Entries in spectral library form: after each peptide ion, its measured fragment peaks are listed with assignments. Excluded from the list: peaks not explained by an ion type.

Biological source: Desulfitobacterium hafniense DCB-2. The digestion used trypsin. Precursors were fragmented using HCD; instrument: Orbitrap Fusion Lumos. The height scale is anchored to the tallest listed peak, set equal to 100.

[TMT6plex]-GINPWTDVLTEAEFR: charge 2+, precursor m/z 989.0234
120.081 9 immonium F
158.093 13 y1-NH3
159.092 8 immonium W
175.119 37 y1
201.087 5 int EA
230.171 48 cleaved tag
231.098 6 int TE
256.145 11 int PW-CO
259.197 20 a1
284.140 13 int PW
287.192 80 b1
302.135 6 int TEA
305.162 18 y2-NH3
322.188 61 y2
372.282 58 a2
385.188 6 int PWT
400.277 47 b2
451.231 4 y3
486.325 28 a3
500.215 21 int PWTD
514.320 100 b3
522.269 33 y4
599.284 7 int PWTDV
611.374 9 b4
651.311 9 y5
752.359 9 y6
769.458 14 a5
797.453 9 b5
865.443 13 y7
898.501 6 b6
964.512 55 y8
1013.528 42 b7
1079.539 14 y9
1080.542 16 y9 iso1
1112.597 13 b8
1113.599 17 b8 iso1
1180.587 17 y10
1366.667 6 y11
1463.719 22 y12
1577.762 5 y13
Certainty: firm, 99%

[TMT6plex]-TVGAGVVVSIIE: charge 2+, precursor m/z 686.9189
148.062 7 y1
169.098 4 int VS-H2O
171.151 4 int VV-CO
173.130 6 int SI-CO
187.109 4 int VS
199.146 2 int VV
199.182 5 int II-CO
201.125 4 int SI
227.177 2 int II
230.172 5 cleaved tag
261.147 19 y2
268.168 25 int VVS-H2O
286.179 3 int VVS
303.226 2 a1
331.221 9 b1
402.296 2 a2
430.291 11 b2
487.313 9 b3
530.355 4 a4
558.350 13 b4
587.378 1 a5
615.372 77 b5
714.441 100 b6
785.516 2 a7
813.511 37 b7
912.580 8 b8
981.601 24 b9-H2O
999.613 7 b9
1094.687 1 b10-H2O
Certainty: firm, 99%